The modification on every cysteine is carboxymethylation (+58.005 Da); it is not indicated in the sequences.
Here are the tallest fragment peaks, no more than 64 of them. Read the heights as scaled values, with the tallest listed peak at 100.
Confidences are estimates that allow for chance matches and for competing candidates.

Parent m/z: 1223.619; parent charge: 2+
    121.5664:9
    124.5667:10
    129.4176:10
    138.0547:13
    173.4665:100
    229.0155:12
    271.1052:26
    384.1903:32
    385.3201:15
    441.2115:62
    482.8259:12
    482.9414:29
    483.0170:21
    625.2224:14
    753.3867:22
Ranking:
1. [+27.9949]-GGQIGLQAPGLSVSGPQGHLESGSGK | uncertain
Measured neutral mass: 2445.223 Da
Ion assignments: 271.1052 is b3; 384.1903 is b4; 441.2115 is b5; 753.3867 is b8

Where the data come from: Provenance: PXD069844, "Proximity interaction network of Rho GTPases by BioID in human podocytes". Sample: Homo sapiens. The sample: material: immortalized podocytes, streptavidin pulldown; treatment: BioID bait Cdc42; genotype: wild type. For digestion, trypsin was used. The data come from Orbitrap Fusion.